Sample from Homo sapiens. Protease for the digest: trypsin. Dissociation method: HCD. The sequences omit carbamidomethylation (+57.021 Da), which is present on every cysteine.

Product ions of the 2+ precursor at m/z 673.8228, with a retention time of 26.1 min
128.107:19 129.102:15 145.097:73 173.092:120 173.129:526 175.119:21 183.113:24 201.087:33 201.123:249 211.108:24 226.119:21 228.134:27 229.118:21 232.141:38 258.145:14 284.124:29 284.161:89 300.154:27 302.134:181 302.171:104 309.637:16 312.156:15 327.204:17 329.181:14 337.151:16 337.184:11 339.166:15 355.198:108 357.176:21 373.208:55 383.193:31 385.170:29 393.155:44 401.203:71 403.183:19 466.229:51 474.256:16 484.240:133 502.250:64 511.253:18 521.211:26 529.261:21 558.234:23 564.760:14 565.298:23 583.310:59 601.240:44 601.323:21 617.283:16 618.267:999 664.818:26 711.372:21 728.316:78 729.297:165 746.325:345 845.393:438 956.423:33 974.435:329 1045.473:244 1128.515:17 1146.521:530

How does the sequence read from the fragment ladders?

The precursor is at m/z 673.8228, its charge is 2+, and its neutral mass is 1345.631 Da.

y ions: C-terminus first, starting mass water plus a proton (19.018):
y1 175.119: +156.101 = R
y2 232.141: +57.022 = G
y4 521.211: +289.070 = possibly C(+57.02) + E (order not shown)
y5 618.267: +97.056 = P
y6 746.325: +128.058 = Q
y7 845.393: +99.068 = V
y8 974.435: +129.042 = E
y9 1045.473: +71.038 = A
y10 1146.521: +101.048 = T
Step from the last y ion to MH+: 200.12 = possibly L/I + S, or T + V (order not shown)

From a start of one proton (1.007), the b ions read from the N-terminal end:
b2 201.123: +200.116 = possibly L/I + S, or T + V (order not shown)
b3 302.171: +101.048 = T
b4 373.208: +71.037 = A
b5 502.250: +129.042 = E
b6 601.323: +99.073 = V

That gives <gap 200.116>TAEVQP<gap 289.070>GR; these steps do not settle the rest.

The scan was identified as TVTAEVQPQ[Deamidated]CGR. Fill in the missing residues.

200.116: TV, 200.116 by calculation
289.070: Q[Deamidated]C[Carbamidomethyl], 289.073 by calculation
Calculated mass 1345.630 Da; observed 1345.631 Da.

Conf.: almost certain, 99%
Peak identities: internal TA-CO = 145.097; internal TA = 173.092; a2 = 173.129; y1 = 175.119; b2-H2O = 183.113; internal AE = 201.087; b2 = 201.123; internal EV-H2O = 211.108; internal QP = 226.119; internal VQ = 228.134; internal EV = 229.118; y2 = 232.141; internal TAE-H2O = 284.124; b3-H2O = 284.161; internal AEV = 300.154; internal TAE = 302.134; b3 = 302.171; internal EVQ-H2O = 339.166; b4-H2O = 355.198; internal EVQ = 357.176; b4 = 373.208; internal VTAE = 401.203; a5 = 474.256; b5-H2O = 484.240; b5 = 502.250; y4 = 521.211; y10-H2O 2+ = 564.760; b6-H2O = 583.310; y5-NH3 = 601.240; b6 = 601.323; y5 = 618.267; parent-H2O 2+ = 664.818; b7-H2O = 711.372; y6-NH3 = 729.297; y6 = 746.325; y7 = 845.393; y8-H2O = 956.423; y8 = 974.435; y9 = 1045.473; y10-H2O = 1128.515; y10 = 1146.521